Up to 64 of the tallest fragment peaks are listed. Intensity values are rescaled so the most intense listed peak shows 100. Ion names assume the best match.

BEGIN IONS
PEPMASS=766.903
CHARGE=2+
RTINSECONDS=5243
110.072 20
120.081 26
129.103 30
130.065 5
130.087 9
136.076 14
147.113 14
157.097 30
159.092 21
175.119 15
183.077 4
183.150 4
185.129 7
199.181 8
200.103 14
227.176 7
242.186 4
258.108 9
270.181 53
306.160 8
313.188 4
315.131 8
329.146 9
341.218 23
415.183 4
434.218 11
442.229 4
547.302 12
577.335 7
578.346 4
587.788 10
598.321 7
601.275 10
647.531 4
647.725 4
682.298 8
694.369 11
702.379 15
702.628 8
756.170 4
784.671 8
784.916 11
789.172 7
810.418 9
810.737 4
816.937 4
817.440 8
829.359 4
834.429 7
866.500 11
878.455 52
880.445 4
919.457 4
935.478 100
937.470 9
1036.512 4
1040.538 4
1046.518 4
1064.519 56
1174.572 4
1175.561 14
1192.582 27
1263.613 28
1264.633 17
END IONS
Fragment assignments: 175.119: y1+ | 306.160: y2+ | 434.218: y3+ | 547.302: y4+ | 694.369: y5+ | 878.455: y7+ | 935.478: y8+ | 1064.519: y9+ | 1192.582: y10+ | 1263.613: y11+ | 157.097: b1+ | 270.181: b2+ | 341.218: b3+ | 598.321: b5+ | 1046.518: y9-H2O+ | 1174.572: y10-H2O+ | 1175.561: y10-NH3+ | 587.788: y10-H2O++ | 129.103: a1+ | 242.186: a2+ | 185.129: internal IA | 200.103: internal AQ | 258.108: internal QE | 313.188: internal IAQ | 315.131: internal QEG | 329.146: internal AQE | 442.229: internal IAQE | 120.081: Imm-F
Top hit: [Carbamyl]-LIAQEGPSFLQMR
Match probability: 0.99
Other possibilities: none in contention
Mods: carbamylation on the N-terminus
Theoretical neutral mass: 1531.7817 Da
Bonds covered: 11 of 12
Protein match: Zinc finger protein Rlf (RLF, Q13129)
Location: 206-218
Order taken from the database: P7-S8

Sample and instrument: Organism of origin: Homo sapiens. Experimental condition: strain: U2OS; treatment: hydroxyurea; time: 24 h; extract: His10-SUMO-2 conjugate purification (denaturing). Protein cleavage by trypsin. MS2 fragmentation method: HCD.